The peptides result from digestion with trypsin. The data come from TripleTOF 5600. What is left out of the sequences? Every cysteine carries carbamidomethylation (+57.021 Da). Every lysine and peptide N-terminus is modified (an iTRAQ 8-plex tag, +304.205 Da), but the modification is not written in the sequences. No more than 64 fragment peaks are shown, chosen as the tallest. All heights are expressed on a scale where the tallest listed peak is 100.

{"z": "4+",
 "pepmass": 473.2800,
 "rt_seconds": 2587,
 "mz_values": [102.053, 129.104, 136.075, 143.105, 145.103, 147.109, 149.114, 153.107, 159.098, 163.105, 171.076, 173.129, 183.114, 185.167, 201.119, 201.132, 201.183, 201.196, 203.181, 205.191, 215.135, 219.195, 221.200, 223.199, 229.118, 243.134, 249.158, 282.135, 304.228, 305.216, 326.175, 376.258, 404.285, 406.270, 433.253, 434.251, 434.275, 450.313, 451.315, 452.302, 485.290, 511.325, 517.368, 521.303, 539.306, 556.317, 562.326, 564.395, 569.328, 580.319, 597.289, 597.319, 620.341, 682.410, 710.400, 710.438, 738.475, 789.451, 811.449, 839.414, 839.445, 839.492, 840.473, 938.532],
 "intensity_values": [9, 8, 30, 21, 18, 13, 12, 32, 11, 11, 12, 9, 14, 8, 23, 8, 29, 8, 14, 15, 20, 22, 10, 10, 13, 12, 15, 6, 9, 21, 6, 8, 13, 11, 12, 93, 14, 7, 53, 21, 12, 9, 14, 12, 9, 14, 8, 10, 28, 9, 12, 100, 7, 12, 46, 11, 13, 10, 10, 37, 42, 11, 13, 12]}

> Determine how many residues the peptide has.
A total of 11 residues.

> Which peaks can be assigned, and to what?
451.315 is y1; 564.395 is y2; 738.475 is y4; 434.251 is b1; 597.319 is b2; 710.400 is b3; 839.445 is b4; 938.532 is b5; 569.328 is a2; 682.410 is a3; 811.449 is a4; 102.053 is immonium E; 136.075 is immonium Y

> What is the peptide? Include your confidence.
EYIEVITSSIK, high

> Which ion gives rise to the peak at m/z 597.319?
The signal at m/z 597.319 is annotated b2: the first 2 residues (EY), charge 1+.

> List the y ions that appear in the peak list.
y1, y2 and y4.

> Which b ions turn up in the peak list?
b1, b2, b3, b4 and b5.